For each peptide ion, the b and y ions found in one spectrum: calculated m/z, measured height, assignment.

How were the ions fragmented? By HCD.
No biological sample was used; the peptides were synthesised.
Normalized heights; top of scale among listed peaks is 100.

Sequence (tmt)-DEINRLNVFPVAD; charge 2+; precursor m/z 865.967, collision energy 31
{205.082, 6} y2
{304.150, 3} y3
{345.197, 23} b1
{401.203, 65} y4
{474.240, 14} b2
{485.780, 2} b6^2+
{542.801, 15} b7^2+
{548.271, 19} y5
{587.324, 7} b3
{592.335, 33} b8^2+
{665.869, 100} b9^2+
{701.367, 4} b4
{714.396, 53} b10^2+
{763.930, 83} b11^2+
{799.449, 75} b12^2+
{970.552, 2} b6
{1030.568, 1} y9
{1084.595, 3} b7
{1144.611, 3} y10
{1183.663, 10} b8
{1257.695, 5} y11
{1330.732, 22} b9
{1386.738, 4} y12

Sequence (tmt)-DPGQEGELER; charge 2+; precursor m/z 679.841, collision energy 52
{175.119, 91} y1
{304.162, 10} y2
{345.197, 100} b1
{417.246, 15} y3
{442.250, 5} b2
{499.271, 18} b3
{546.288, 1} y4
{603.310, 12} y5
{627.330, 13} b4
{732.352, 2} y6
{756.373, 4} b5
{813.394, 5} b6
{917.432, 2} y8
{942.437, 2} b7
{1014.485, 14} y9

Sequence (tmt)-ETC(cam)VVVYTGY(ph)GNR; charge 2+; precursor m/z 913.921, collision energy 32
{175.119, 48} y1
{289.162, 7} y2
{346.183, 10} y3
{359.213, 77} b1
{460.260, 34} b2
{589.213, 5} y4
{620.291, 38} b3
{646.234, 25} y5
{719.360, 75} b4
{747.282, 36} y6
{818.428, 100} b5
{910.345, 66} y7
{917.496, 92} b6
{1009.414, 58} y8
{1080.560, 31} b7
{1108.482, 41} y9
{1181.607, 12} b8
{1207.551, 17} y10
{1238.629, 5} b9
{1367.581, 13} y11
{1468.629, 39} y12

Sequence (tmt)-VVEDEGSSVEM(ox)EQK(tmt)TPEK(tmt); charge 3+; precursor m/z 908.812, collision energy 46
{329.239, 100} b1
{376.276, 50} y1
{428.307, 44} b2
{505.318, 9} y2
{557.350, 26} b3
{594.871, 3} y6^2+
{602.371, 83} y3
{659.393, 10} y7^2+
{672.377, 67} b4
{703.419, 19} y4
{801.419, 20} b5
{858.441, 16} b6
{945.473, 15} b7
{1032.505, 14} b8
{1131.573, 6} b9
{1260.616, 8} b10

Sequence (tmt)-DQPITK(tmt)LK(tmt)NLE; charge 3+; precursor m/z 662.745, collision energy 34
{345.197, 100} b1
{473.256, 69} b2
{570.308, 8} b3
{571.353, 22} b6^2+
{601.897, 9} y6^2+
{627.895, 19} b7^2+
{652.421, 17} y7^2+
{683.393, 15} b4
{708.963, 7} y8^2+
{732.445, 24} y4
{757.490, 71} y9^2+
{784.440, 7} b5
{821.519, 42} y10^2+
{845.529, 18} y5

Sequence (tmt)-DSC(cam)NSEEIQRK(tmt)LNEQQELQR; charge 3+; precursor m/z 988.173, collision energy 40
{175.119, 100} y1
{303.178, 17} y2
{345.197, 67} b1
{416.262, 31} y3
{432.229, 14} b2
{545.304, 7} y4
{592.260, 11} b3
{673.363, 5} y5
{706.303, 16} b4
{724.836, 3} b10^2+
{757.928, 5} y10^2+
{793.335, 9} b5
{801.421, 19} y6
{922.377, 14} b6
{930.464, 10} y7
{956.550, 10} y13^2+
{1021.071, 8} y14^2+
{1044.507, 10} y8
{1051.420, 22} b7
{1145.578, 3} b15^2+
{1157.591, 11} y9
{1292.563, 3} b9
{1309.661, 9} y19^2+
{1394.700, 8} b19^2+

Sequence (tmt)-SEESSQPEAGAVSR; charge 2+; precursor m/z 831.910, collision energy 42
{175.119, 100} y1
{262.151, 27} y2
{317.202, 55} b1
{361.219, 15} y3
{432.257, 13} y4
{446.245, 68} b2
{489.278, 23} y5
{560.315, 92} y6
{575.287, 63} b3
{662.319, 43} b4
{689.358, 5} y7
{749.352, 43} b5
{786.410, 58} y8
{877.410, 88} b6
{914.469, 8} y9
{974.463, 2} b7
{1001.501, 12} y10
{1088.533, 26} y11
{1103.505, 11} b8
{1174.542, 3} b9
{1217.576, 13} y12
{1231.564, 6} b10
{1302.601, 3} b11
{1346.618, 6} y13
{1488.702, 7} b13

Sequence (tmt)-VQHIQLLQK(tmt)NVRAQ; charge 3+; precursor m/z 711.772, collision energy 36
{147.076, 53} y1
{297.682, 33} b3^2+
{329.239, 49} b1
{354.224, 19} b4^2+
{374.215, 9} y3
{418.253, 100} b5^2+
{457.297, 60} b2
{473.283, 9} y4
{474.795, 37} b6^2+
{531.337, 9} b7^2+
{536.825, 12} y7^2+
{587.326, 12} y5
{593.367, 16} y8^2+
{594.356, 74} b3
{595.366, 19} b8^2+
{649.909, 9} y9^2+
{707.440, 30} b4
{713.938, 37} y10^2+
{770.480, 33} y11^2+
{773.995, 9} b9^2+
{831.017, 23} b10^2+
{835.499, 14} b5
{839.010, 47} y12^2+
{903.039, 47} y13^2+
{944.584, 26} y6
{948.583, 9} b6
{1072.642, 26} y7
{1185.727, 23} y8
{1298.811, 12} y9
{1426.869, 16} y10

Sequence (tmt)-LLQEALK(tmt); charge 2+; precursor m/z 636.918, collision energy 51
{343.254, 100} b1
{376.276, 33} y1
{456.338, 38} b2
{489.360, 14} y2
{560.397, 11} y3
{584.397, 30} b3
{689.440, 3} y4
{713.440, 19} b4
{784.477, 5} b5
{817.498, 2} y5

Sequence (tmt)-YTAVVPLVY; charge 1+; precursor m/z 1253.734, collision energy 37
{281.150, 1} y2
{393.234, 14} b1
{491.286, 1} y4
{494.281, 29} b2
{565.318, 100} b3
{664.387, 89} b4
{763.455, 25} b5
{860.508, 1} b6
{973.592, 2} b7